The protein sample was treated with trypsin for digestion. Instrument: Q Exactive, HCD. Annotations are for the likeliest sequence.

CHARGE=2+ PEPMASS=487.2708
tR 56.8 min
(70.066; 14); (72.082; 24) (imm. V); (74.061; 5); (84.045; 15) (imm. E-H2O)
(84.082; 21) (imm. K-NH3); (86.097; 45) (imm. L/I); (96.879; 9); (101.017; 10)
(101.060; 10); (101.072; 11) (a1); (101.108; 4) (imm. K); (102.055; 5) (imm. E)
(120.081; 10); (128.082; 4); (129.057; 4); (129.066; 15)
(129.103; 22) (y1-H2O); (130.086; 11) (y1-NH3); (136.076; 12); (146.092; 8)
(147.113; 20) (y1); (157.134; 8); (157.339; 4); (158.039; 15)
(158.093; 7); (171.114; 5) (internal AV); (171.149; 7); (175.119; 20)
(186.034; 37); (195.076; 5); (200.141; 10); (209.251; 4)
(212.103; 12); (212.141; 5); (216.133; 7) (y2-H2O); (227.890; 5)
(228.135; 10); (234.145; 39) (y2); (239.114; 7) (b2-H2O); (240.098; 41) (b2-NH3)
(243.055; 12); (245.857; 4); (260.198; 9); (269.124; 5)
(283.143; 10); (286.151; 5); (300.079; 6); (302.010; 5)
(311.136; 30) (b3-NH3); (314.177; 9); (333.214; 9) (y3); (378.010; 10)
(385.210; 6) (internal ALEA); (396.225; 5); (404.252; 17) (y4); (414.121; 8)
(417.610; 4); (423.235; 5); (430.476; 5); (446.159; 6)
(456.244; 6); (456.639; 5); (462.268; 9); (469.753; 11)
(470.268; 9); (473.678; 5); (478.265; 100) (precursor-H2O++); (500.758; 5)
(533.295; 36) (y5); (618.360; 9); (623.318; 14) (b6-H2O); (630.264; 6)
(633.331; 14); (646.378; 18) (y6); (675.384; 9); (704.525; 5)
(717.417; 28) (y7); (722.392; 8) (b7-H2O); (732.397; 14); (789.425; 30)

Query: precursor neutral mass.
Subtract 1.00728 from the m/z and multiply the result by 2: 972.527 Da.

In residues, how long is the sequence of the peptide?
Length: 9 residues.

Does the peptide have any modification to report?
No, nothing to report.

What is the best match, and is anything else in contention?
QQALEAVSK - near certain, 99%

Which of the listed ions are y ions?
y1, y2, y3, y4, y5, y6 and y7.

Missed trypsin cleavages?
No missed cleavages.